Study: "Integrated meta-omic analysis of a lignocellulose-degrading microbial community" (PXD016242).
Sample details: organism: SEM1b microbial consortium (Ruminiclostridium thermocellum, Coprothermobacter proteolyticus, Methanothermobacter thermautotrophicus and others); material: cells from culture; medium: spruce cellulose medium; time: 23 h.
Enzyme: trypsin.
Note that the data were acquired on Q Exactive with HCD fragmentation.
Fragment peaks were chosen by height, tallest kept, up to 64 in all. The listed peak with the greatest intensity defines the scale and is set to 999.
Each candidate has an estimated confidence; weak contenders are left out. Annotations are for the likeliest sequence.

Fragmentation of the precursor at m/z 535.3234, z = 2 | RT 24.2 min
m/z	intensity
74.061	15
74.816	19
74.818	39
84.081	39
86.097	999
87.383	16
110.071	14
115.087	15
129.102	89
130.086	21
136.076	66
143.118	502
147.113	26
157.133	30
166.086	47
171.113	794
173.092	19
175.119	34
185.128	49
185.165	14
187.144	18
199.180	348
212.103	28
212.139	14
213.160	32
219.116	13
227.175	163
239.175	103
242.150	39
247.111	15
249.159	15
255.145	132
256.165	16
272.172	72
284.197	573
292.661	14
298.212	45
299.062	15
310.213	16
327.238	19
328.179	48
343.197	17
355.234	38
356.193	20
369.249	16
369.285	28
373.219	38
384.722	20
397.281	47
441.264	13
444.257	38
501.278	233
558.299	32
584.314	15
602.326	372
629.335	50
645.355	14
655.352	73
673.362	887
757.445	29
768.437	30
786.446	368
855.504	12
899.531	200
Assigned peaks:
- immonium T, 74.061
- immonium L/I, 86.097
- a2+, 143.118
- internal-IA-CO, 157.133
- b2+, 171.113
- internal-AT, 173.092
- y1+, 175.119
- internal-IA, 185.128
- internal-VL-CO, 185.165
- internal-LI-CO, 199.180
- internal-VL, 213.160
- internal-LI, 227.175
- y2-NH3+, 255.145
- y2+, 272.172
- b3+, 284.197
- y6-H2O++, 292.661
- internal-LIA, 298.212
- y7-H2O++, 328.179
- internal-IATG, 343.197
- y3-NH3+, 356.193
- a4+, 369.285
- y3+, 373.219
- y8-H2O++, 384.722
- b4+, 397.281
- y9-H2O++, 441.264
- y4+, 444.257
- y5+, 501.278
- y6-H2O+, 584.314
- y6+, 602.326
- y7-H2O+, 655.352
- y7+, 673.362
- y8-H2O+, 768.437
- y8+, 786.446
- y9+, 899.531
Peptide call: AVLIATGATPR
Estimated confidence: almost certain
PTMs: none | Elemental formula: C47H84N14O14 | Monoisotopic mass: 1068.6291 Da | Precursor error: +2.9 ppm | Intensity explained: 88% | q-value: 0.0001 | Order not fixed by the main ion series: A1-V2